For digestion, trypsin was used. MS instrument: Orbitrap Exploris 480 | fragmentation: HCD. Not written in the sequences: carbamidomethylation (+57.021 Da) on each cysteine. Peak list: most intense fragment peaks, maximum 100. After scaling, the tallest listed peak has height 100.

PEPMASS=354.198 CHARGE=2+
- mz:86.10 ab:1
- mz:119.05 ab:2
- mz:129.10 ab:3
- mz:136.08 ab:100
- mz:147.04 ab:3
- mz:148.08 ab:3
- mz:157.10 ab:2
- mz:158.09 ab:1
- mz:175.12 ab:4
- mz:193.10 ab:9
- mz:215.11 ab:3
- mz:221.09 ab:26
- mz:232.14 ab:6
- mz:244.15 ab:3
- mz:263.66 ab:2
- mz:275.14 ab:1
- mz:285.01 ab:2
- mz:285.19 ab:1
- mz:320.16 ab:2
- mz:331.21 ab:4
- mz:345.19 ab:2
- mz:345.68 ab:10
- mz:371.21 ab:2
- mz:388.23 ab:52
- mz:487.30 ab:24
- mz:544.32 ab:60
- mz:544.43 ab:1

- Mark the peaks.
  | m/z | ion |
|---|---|
| 129.10 | int GV-CO |
| 136.08 | Imm-Y |
| 157.10 | int GV |
| 158.09 | y1-NH3 |
| 175.12 | y1 |
| 193.10 | a2 |
| 215.11 | y2-NH3 |
| 221.09 | b2 |
| 232.14 | y2 |
| 244.15 | y5++ |
| 320.16 | b3 |
| 331.21 | y3 |
| 345.19 | p-H2O++ |
| 345.68 | p-NH3++ |
| 371.21 | y4-NH3 |
| 388.23 | y4 |
| 487.30 | y5 |
| 544.32 | y6 |

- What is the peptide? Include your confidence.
  YGVGVGR
Assignment confidence: 99%

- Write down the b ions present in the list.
  b2 and b3.

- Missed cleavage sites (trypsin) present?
  Missed cleavages: none.

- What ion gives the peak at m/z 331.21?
  m/z 331.21 corresponds to y3, i.e. the last 3 residues (VGR), charge 1+.

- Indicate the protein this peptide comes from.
  L,D-transpeptidase (F7D13_15580, A0ABX6EKK9, Methylocystis rosea), residues 132 to 138; the same sequence is also encoded elsewhere (other genes: 7).